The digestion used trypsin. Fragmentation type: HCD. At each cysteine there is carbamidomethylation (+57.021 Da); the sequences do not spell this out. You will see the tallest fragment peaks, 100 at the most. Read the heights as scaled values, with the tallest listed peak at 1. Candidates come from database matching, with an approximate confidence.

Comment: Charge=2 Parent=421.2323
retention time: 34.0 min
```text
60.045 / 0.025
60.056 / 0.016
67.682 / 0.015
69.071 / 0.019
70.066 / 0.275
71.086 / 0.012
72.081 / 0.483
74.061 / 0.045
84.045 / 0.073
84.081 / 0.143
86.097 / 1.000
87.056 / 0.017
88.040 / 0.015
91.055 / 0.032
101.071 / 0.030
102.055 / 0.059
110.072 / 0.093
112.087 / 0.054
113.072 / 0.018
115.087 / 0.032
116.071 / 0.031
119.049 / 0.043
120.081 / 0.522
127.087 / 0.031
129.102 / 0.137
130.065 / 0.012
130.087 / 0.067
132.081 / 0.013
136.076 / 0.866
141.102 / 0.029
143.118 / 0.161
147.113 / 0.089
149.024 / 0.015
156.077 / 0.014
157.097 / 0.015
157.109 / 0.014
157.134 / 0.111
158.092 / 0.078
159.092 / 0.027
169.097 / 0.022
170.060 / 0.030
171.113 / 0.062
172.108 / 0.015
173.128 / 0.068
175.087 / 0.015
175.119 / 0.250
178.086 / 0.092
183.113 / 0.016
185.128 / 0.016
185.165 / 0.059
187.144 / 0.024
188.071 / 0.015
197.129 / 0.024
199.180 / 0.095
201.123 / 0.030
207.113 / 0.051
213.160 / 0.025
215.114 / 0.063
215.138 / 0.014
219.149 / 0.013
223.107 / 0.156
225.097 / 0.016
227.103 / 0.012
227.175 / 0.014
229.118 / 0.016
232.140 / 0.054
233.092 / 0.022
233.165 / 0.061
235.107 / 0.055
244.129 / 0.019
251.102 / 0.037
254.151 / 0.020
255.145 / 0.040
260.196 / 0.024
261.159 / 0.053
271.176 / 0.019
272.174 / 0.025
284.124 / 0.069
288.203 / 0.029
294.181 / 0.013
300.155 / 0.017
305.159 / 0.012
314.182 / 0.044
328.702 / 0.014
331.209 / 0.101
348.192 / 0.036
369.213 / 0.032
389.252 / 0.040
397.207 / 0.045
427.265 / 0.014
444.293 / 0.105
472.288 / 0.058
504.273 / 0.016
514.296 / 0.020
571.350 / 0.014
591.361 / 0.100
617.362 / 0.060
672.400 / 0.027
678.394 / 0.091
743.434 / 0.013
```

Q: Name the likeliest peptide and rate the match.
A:
* YSFLVGR (0.99)

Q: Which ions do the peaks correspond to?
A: 60.045 = immonium S | 72.081 = immonium V | 86.097 = immonium L/I | 112.087 = immonium R-NH3 | 120.081 = immonium F | 129.102 = int. VG-CO | 136.076 = immonium Y | 157.097 = int. VG | 157.109 = y1-H2O | 158.092 = y1-NH3 | 175.119 = y1 | 185.165 = int. LV-CO | 207.113 = int. SF-CO | 213.160 = int. LV | 215.114 = y2-NH3 | 223.107 = a2 | 232.140 = y2 | 233.092 = b2-H2O | 233.165 = int. FL-CO | 235.107 = int. SF | 251.102 = b2 | 261.159 = int. FL | 314.182 = y3-NH3 | 331.209 = y3 | 348.192 = int. SFL | 427.265 = y4-NH3 | 444.293 = y4 | 591.361 = y5 | 678.394 = y6

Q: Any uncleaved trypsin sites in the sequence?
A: Count: 0.

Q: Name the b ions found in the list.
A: b2.

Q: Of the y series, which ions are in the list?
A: y1, y2, y3, y4, y5 and y6.

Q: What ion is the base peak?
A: Identity of m/z 86.097: immonium L/I - the immonium ion of leucine or isoleucine.